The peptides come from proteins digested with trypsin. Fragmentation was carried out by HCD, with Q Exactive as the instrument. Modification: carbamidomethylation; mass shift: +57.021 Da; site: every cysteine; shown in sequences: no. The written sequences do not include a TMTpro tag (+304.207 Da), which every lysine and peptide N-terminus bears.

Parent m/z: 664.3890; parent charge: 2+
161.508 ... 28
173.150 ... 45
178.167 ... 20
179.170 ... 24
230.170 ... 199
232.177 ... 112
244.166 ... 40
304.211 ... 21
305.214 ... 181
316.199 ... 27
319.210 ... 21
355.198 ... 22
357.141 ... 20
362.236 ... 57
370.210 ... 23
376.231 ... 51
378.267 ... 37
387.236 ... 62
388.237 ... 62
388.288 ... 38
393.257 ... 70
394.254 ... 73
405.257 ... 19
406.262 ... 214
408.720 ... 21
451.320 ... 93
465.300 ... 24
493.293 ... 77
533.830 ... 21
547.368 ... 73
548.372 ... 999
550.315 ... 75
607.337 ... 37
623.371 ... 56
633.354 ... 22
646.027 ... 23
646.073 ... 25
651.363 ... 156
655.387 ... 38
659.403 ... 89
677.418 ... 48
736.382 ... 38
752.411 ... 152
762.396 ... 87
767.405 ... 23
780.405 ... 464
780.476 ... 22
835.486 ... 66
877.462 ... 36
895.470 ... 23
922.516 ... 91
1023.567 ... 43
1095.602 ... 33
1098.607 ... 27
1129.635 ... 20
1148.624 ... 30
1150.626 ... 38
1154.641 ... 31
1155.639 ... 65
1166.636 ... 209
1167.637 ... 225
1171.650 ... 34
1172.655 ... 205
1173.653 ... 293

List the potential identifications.
TSGTEPK, 99%

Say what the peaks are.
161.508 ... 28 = unassigned
173.150 ... 45 = unassigned
178.167 ... 20 = unassigned
179.170 ... 24 = unassigned
230.170 ... 199 = unassigned
232.177 ... 112 = unassigned
244.166 ... 40 = unassigned
304.211 ... 21 = unassigned
305.214 ... 181 = tag ion
316.199 ... 27 = unassigned
319.210 ... 21 = unassigned
355.198 ... 22 = unassigned
357.141 ... 20 = unassigned
362.236 ... 57 = unassigned
370.210 ... 23 = unassigned
376.231 ... 51 = unassigned
378.267 ... 37 = a1+
387.236 ... 62 = unassigned
388.237 ... 62 = unassigned
388.288 ... 38 = unassigned
393.257 ... 70 = unassigned
394.254 ... 73 = unassigned
405.257 ... 19 = unassigned
406.262 ... 214 = b1+
408.720 ... 21 = unassigned
451.320 ... 93 = y1+
465.300 ... 24 = a2+
493.293 ... 77 = b2+
533.830 ... 21 = unassigned
547.368 ... 73 = unassigned
548.372 ... 999 = y2+
550.315 ... 75 = b3+
607.337 ... 37 = unassigned
623.371 ... 56 = a4+
633.354 ... 22 = b4-H2O+
646.027 ... 23 = unassigned
646.073 ... 25 = unassigned
651.363 ... 156 = b4+
655.387 ... 38 = precursor-H2O++
659.403 ... 89 = y3-H2O+
677.418 ... 48 = y3+
736.382 ... 38 = unassigned
752.411 ... 152 = a5+
762.396 ... 87 = b5-H2O+
767.405 ... 23 = unassigned
780.405 ... 464 = b5+
780.476 ... 22 = unassigned
835.486 ... 66 = y5+
877.462 ... 36 = b6+
895.470 ... 23 = unassigned
922.516 ... 91 = y6+
1023.567 ... 43 = unassigned
1095.602 ... 33 = unassigned
1098.607 ... 27 = unassigned
1129.635 ... 20 = unassigned
1148.624 ... 30 = unassigned
1150.626 ... 38 = unassigned
1154.641 ... 31 = unassigned
1155.639 ... 65 = unassigned
1166.636 ... 209 = unassigned
1167.637 ... 225 = unassigned
1171.650 ... 34 = unassigned
1172.655 ... 205 = unassigned
1173.653 ... 293 = unassigned

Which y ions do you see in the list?
y1, y2, y3, y5 and y6.

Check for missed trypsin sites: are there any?
None.

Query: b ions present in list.
b1, b2, b3, b4, b5 and b6.

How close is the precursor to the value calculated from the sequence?
The calculated m/z is 664.3893, so the error is -0.4 ppm.